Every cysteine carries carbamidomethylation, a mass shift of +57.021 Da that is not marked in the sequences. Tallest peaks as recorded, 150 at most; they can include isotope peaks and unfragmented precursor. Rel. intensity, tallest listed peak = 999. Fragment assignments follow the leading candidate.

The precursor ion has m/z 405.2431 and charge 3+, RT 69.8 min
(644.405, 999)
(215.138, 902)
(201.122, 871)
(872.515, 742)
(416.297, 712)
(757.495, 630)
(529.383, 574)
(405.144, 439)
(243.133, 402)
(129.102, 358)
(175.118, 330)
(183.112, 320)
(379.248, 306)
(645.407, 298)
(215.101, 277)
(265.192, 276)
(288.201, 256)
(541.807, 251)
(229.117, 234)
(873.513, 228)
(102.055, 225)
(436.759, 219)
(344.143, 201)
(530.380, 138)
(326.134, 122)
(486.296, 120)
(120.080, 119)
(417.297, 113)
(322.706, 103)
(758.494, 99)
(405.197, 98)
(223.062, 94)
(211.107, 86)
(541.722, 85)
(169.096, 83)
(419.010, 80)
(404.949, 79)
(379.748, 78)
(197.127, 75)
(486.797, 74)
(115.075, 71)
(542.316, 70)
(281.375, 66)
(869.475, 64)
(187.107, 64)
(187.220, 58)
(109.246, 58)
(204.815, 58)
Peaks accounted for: 644.405 (y5+), 215.138 (a2+), 201.122 (internal-EV-CO), 872.515 (y7+), 416.297 (y3+), 757.495 (y6+), 529.383 (y4+), 243.133 (b2+), 175.118 (y1+), 379.248 (y6++), 645.407 (y5+ iso1), 215.101 (internal-VD), 265.192 (y4++), 288.201 (y2+), 541.807 (y9-H2O++), 229.117 (internal-EV), 873.513 (y7+ iso1), 102.055 (immonium E), 436.759 (y7++), 344.143 (internal-EVD), 326.134 (internal-EVD-H2O), 486.296 (y8++), 417.297 (y3+ iso1), 322.706 (y5++), 758.494 (y6+ iso1), 211.107 (internal-EV-H2O), 379.748 (y6++ iso1), 486.797 (y8++ iso1), 187.107 (internal-VD-CO)
Peptide: LEVDIDIKIR, probability 99%
Modified residues: none
Backbone bonds with an ion: 8 of 9
Protein: Fibrinogen alpha chain (FGA, P02671)
Position in protein: 169-178
Neutral mass: 1212.707 Da

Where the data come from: The sample was taken from Homo sapiens. The sample: material: ejaculated spermatozoa. Proteolytic enzyme: trypsin. Acquired with HCD fragmentation.